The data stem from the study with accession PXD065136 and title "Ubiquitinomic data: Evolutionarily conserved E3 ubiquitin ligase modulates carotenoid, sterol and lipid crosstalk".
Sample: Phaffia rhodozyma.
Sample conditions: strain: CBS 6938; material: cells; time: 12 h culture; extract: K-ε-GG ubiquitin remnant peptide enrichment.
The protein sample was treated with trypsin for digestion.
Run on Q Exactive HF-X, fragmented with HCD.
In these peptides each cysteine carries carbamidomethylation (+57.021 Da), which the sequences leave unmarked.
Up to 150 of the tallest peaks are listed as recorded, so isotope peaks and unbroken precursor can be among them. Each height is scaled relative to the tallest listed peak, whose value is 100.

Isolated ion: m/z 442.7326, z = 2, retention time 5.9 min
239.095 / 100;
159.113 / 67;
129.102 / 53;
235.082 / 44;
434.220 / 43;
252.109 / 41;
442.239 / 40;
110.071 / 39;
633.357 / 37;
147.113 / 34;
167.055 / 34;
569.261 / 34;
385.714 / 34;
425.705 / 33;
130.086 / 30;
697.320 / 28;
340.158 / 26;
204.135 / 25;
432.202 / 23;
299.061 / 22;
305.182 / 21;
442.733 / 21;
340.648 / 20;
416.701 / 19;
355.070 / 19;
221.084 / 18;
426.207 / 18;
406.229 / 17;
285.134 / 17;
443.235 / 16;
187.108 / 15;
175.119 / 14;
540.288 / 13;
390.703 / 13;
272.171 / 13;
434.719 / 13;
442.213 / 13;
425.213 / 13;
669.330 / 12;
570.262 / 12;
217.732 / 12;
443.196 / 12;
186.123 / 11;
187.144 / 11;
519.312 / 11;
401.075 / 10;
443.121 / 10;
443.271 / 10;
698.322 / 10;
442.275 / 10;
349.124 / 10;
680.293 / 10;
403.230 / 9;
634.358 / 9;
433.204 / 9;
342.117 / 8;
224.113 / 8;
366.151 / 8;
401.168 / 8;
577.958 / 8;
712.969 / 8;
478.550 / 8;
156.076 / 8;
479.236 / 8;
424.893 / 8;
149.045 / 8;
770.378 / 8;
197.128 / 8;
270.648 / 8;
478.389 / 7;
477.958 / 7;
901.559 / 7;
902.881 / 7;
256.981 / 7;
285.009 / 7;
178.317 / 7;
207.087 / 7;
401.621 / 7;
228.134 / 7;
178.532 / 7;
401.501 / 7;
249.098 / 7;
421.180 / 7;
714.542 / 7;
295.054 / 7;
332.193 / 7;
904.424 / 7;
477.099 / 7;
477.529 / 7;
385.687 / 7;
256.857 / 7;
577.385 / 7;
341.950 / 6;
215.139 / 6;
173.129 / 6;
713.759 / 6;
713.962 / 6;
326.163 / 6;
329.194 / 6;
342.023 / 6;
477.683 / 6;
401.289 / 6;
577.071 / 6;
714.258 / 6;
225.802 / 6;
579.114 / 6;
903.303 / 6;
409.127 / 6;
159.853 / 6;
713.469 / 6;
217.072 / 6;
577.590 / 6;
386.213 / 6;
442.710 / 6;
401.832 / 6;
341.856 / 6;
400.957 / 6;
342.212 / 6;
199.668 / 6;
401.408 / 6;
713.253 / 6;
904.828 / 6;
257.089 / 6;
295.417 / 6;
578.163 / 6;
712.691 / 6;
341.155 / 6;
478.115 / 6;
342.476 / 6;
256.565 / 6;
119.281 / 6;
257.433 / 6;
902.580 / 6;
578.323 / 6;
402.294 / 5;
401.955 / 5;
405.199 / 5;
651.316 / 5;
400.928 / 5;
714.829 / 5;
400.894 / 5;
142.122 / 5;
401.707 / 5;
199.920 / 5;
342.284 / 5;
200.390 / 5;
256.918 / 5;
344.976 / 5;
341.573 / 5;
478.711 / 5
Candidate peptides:
1. NHNLTTGK: firm, 99%
Formula: C36H61N13O13
Share of listed intensity explained: 30%
Bonds covered: 7 of 7
Taxon: Phaffia rhodozyma
Observed mass: 883.451 Da
Stretches of unproven order: none
Fragment matches: y1-H2O (129.10), b2-NH3 (235.08), parent-NH3++ (434.22), b2 (252.11), immonium H (110.07), y6 (633.36), y1 (147.11), y7++ (385.71), y1-NH3 (130.09), y2 (204.14), y3 (305.18), parent++ (442.73), y4 (406.23), parent++ 13C (443.24), y2-NH3 (187.11), parent-NH3++ 13C (434.72), y2-H2O (186.12), y5 (519.31), b3-NH3 (349.12), y6 13C (634.36), a2 (224.11), b3 (366.15), b4 (479.24), y7++ 13C (386.21)